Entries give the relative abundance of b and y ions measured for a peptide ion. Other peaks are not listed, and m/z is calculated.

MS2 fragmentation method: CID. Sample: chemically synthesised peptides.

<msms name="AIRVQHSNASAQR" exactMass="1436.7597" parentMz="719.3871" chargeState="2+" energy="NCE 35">
<mz_values>341.230 353.211 435.712 440.298 453.749 461.247 489.267 532.284 532.783 568.357 627.327 632.331 646.327 683.869 705.415 733.359 792.448 870.418 906.490 977.528 998.476 1064.560 1097.545 1135.597 1263.655</mz_values>
<intensity_values>32 15 20 10 20 15 38 38 10 67 32 92 55 5 77 80 8 100 27 25 73 18 48 12 58</intensity_values>
<label>"b3" "b6^2+" "y8^2+" "b4" "b8^2+" "y4" "b9^2+" "y5" "b10^2+" "b5" "y11^2+" "b12^2+" "y6" "y12^2+" "b6" "y7" "b7" "y8" "b8" "b9" "y9" "b10" "y10" "b11" "b12"</label>
</msms>

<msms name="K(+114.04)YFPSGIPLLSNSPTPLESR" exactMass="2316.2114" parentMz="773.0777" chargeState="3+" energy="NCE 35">
<mz_values>262.151 301.169 325.668 391.194 400.219 406.208 443.735 454.237 500.757 502.764 504.278 544.273 553.277 559.306 601.330 615.848 650.330 657.357 659.364 702.378 705.883 716.385 737.362 759.901 794.383 799.431 808.428 858.951 882.978 886.463 907.467 956.512 964.020 1000.506 1004.520 1028.541 1038.044 1072.057 1087.538 1117.604 1200.622 1230.688 1317.720 1410.759 1431.763 1518.795</mz_values>
<intensity_values>10 3 1 13 13 11 5 2 2 8 3 4 25 14 55 51 7 1 28 9 46 28 6 76 4 100 3 35 14 36 72 8 10 16 2 33 2 11 22 11 3 6 4 1 3 3</intensity_values>
<label>"y2" "y5^2+" "b4^2+" "y3" "y7^2+" "b2" "y8^2+" "b7^2+" "y9^2+" "b8^2+" "y4" "y10^2+" "b3" "b9^2+" "y5" "b10^2+" "b4" "y12^2+" "b11^2+" "y6" "y13^2+" "b12^2+" "b5" "b13^2+" "b6" "y7" "b14^2+" "b15^2+" "y17^2+" "y8" "b7" "y18^2+" "b17^2+" "y9" "b8" "b18^2+" "y19^2+" "b19^2+" "y10" "b9" "y11" "b10" "b11" "y13" "b12" "b13"</label>
</msms>

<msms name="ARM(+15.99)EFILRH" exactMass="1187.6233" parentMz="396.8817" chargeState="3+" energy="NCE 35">
<mz_values>156.077 156.593 213.135 228.146 252.615 269.677 312.178 326.150 343.211 382.692 425.262 439.234 481.250 504.223 517.284 538.346 651.292 685.414 764.376</mz_values>
<intensity_values>20 2 8 1 2 17 78 18 14 9 100 1 1 23 44 36 33 2 6</intensity_values>
<label>"y1" "y2^2+" "y3^2+" "b2" "b4^2+" "y4^2+" "y2" "b5^2+" "y5^2+" "b6^2+" "y3" "b7^2+" "y7^2+" "b4" "b8^2+" "y4" "b5" "y5" "b6"</label>
</msms>

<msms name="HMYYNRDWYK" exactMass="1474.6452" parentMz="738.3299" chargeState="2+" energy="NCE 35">
<mz_values>269.107 310.176 355.142 384.195 432.170 433.192 441.217 490.706 496.255 522.749 583.745 595.233 604.280 611.282 665.277 669.800 709.276 767.383 865.377 881.426 980.404 1044.490 1166.484 1207.553 1329.547 1338.594</mz_values>
<intensity_values>43 11 2 1 9 2 1 5 45 3 29 9 6 11 93 65 13 4 5 12 68 35 17 100 14 16</intensity_values>
<label>"b2" "y2" "b5^2+" "y5^2+" "b3" "b6^2+" "y6^2+" "b7^2+" "y3" "y7^2+" "b8^2+" "b4" "y8^2+" "y4" "b9^2+" "y9^2+" "b5" "y5" "b6" "y6" "b7" "y7" "b8" "y8" "b9" "y9"</label>
</msms>

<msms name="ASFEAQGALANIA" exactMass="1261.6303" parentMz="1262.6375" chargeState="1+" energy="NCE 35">
<mz_values>757.420 762.342 828.457 875.426 946.463 1060.506 1173.590</mz_values>
<intensity_values>1 3 2 9 12 14 100</intensity_values>
<label>"y8" "b8" "y9" "b9" "b10" "b11" "b12"</label>
</msms>

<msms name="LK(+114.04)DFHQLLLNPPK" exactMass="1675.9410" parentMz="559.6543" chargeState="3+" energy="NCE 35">
<mz_values>228.134 244.166 341.218 356.229 378.195 397.760 442.225 455.261 461.790 471.256 498.767 530.319 568.345 603.853 611.851 618.325 661.367 668.872 681.429 717.399 755.383 765.925 782.436 794.513 883.442 922.572 996.526 1109.610</mz_values>
<intensity_values>2 8 52 13 12 2 69 16 7 62 61 18 19 100 16 6 35 30 52 10 36 4 44 45 2 17 2 1</intensity_values>
<label>"y4^2+" "y2" "y3" "b2" "b5^2+" "y7^2+" "b6^2+" "y4" "y8^2+" "b3" "b7^2+" "y9^2+" "y5" "y10^2+" "b9^2+" "b4" "y11^2+" "b10^2+" "y6" "b11^2+" "b5" "b12^2+" "y12^2+" "y7" "b6" "y8" "b7" "b8"</label>
</msms>

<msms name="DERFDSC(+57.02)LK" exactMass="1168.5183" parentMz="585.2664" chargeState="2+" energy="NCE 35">
<mz_values>260.197 375.656 401.178 420.228 455.672 463.232 507.260 527.753 548.246 663.273 750.305 769.355 910.336 1023.420</mz_values>
<intensity_values>2 2 1 2 2 8 18 100 6 17 1 3 8 13</intensity_values>
<label>"y2" "b6^2+" "b3" "y3" "b7^2+" "y7^2+" "y4" "y8^2+" "b4" "b5" "b6" "y6" "b7" "b8"</label>
</msms>

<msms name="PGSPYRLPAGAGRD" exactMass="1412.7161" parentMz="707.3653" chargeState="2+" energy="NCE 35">
<mz_values>242.114 290.146 339.166 456.754 475.226 502.230 538.286 586.812 630.328 640.847 643.316 658.839 756.400 912.501 1124.585 1172.617</mz_values>
<intensity_values>7 6 3 4 1 13 4 100 31 1 13 21 1 7 11 1</intensity_values>
<label>"b3" "y2" "b4" "y9^2+" "y5" "b5" "y10^2+" "y11^2+" "y12^2+" "b13^2+" "y7" "y13^2+" "y8" "y9" "b12" "y11"</label>
</msms>

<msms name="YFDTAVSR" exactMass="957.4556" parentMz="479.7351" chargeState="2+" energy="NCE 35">
<mz_values>175.119 262.151 311.139 361.219 398.203 426.166 432.257 527.214 533.304 598.251 648.331 697.319 784.351 795.400</mz_values>
<intensity_values>12 7 40 19 2 16 14 7 23 9 100 5 5 7</intensity_values>
<label>"y1" "y2" "b2" "y3" "y7^2+" "b3" "y4" "b4" "y5" "b5" "y6" "b6" "b7" "y7"</label>
</msms>

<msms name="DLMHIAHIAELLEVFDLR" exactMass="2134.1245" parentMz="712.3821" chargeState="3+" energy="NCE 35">
<mz_values>288.203 325.187 341.173 389.708 403.230 409.703 446.250 466.245 497.218 501.763 502.792 550.298 566.284 567.314 610.302 622.826 649.367 659.374 679.368 681.339 727.904 743.890 763.422 778.409 793.424 818.398 819.964 866.958 888.494 891.493 924.472 931.482 954.014 981.014 1002.519 1004.578 1010.556 1131.562 1133.620 1204.657 1244.646</mz_values>
<intensity_values>17 1 2 8 12 4 1 7 1 9 5 37 48 5 7 100 32 4 46 15 1 74 4 53 52 7 4 23 5 23 22 3 5 8 2 5 2 7 4 3 4</intensity_values>
<label>"y2" "y5^2+" "b6^2+" "y6^2+" "y3" "b7^2+" "y7^2+" "b8^2+" "b4" "b9^2+" "y8^2+" "y4" "b10^2+" "y9^2+" "b5" "b11^2+" "y5" "y11^2+" "b12^2+" "b6" "y12^2+" "b13^2+" "y13^2+" "y6" "b14^2+" "b7" "y14^2+" "b15^2+" "y15^2+" "y7" "b16^2+" "b8" "y16^2+" "b17^2+" "b9" "y8" "y17^2+" "b10" "y9" "y10" "b11"</label>
</msms>

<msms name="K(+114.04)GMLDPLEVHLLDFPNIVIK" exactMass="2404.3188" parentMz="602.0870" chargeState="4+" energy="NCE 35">
<mz_values>260.197 330.163 342.226 359.265 378.689 415.760 431.207 435.231 436.927 469.950 472.349 473.274 487.603 499.752 512.964 525.945 529.816 544.291 549.287 550.659 583.010 586.392 617.816 621.352 645.333 654.887 659.318 674.358 683.445 702.727 704.422 716.050 721.734 730.900 753.745 756.371 768.943 788.414 825.485 830.513 861.948 874.011 931.525 945.540 967.496 1058.625</mz_values>
<intensity_values>1 5 14 2 4 4 2 11 1 1 4 4 4 8 2 4 3 4 4 2 100 12 2 3 2 2 20 8 27 2 8 8 7 7 3 5 17 51 6 3 27 14 2 3 3 1</intensity_values>
<label>"y2" "b5^2+" "y6^2+" "y3" "b6^2+" "y7^2+" "b3" "b7^2+" "y11^3+" "y12^3+" "y4" "y8^2+" "b12^3+" "b8^2+" "y13^3+" "b13^3+" "y9^2+" "b4" "b9^2+" "y14^3+" "y15^3+" "y5" "b10^2+" "y16^3+" "b16^3+" "y11^2+" "b5" "b11^2+" "y6" "y18^3+" "y12^2+" "b18^3+" "y19^3+" "b12^2+" "b19^3+" "b6" "y13^2+" "b13^2+" "y14^2+" "y7" "b14^2+" "y15^2+" "y16^2+" "y8" "b16^2+" "y9"</label>
</msms>

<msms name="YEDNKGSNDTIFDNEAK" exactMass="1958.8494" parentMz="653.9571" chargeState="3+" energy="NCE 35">
<mz_values>218.150 293.113 362.169 408.140 418.711 461.235 469.235 512.204 522.183 562.728 576.262 583.770 619.270 627.286 692.804 707.299 723.331 750.318 776.866 794.332 834.379 836.415 871.861 898.900 907.379 908.374 937.463 1023.401 1052.490 1124.449 1237.533</mz_values>
<intensity_values>2 9 4 3 4 6 2 10 3 27 15 1 24 1 3 1 100 4 6 2 54 24 4 10 3 3 6 3 1 7 2</intensity_values>
<label>"y2" "b2" "y6^2+" "b3" "y7^2+" "y4" "y8^2+" "b9^2+" "b4" "b10^2+" "y5" "y10^2+" "b11^2+" "y11^2+" "b12^2+" "b6" "y6" "b13^2+" "y14^2+" "b7" "y15^2+" "y7" "b15^2+" "y16^2+" "b16^2+" "b8" "y8" "b9" "y9" "b10" "b11"</label>
</msms>

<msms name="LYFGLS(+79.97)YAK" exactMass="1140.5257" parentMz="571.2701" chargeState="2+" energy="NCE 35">
<mz_values>277.155 381.213 424.223 433.196 481.245 514.728 548.212 594.329 661.296 718.317 761.327 865.386 995.427 1028.449</mz_values>
<intensity_values>37 9 9 13 3 4 12 5 3 25 2 100 1 3</intensity_values>
<label>"b2" "y3" "b3" "y7^2+" "b4" "y8^2+" "y4" "b5" "y5" "y6" "b6" "y7" "b8" "y8"</label>
</msms>